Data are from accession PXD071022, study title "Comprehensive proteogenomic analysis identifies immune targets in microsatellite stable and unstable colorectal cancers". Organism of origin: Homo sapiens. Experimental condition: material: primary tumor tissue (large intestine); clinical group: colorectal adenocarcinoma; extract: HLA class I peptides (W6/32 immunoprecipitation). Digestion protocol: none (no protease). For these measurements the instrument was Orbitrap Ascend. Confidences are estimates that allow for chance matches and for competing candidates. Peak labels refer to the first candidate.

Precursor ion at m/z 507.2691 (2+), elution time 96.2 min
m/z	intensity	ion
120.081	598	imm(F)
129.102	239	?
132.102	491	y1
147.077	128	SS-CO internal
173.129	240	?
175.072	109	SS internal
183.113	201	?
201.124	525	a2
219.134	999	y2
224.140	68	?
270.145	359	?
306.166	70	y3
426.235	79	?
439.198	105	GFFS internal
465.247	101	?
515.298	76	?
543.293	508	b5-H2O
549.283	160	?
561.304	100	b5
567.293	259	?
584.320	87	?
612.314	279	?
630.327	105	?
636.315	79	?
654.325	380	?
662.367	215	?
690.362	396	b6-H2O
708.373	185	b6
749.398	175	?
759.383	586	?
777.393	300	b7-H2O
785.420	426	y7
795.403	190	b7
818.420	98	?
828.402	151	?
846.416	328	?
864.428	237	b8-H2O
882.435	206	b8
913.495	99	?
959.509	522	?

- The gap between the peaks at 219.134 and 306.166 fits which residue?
  Taking the difference yields 87.032, in agreement with serine (S), residue mass 87.032.

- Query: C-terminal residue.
  Leucine or isoleucine [L/I].

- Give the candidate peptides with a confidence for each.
  EVKGFFSSL (prob. 99%)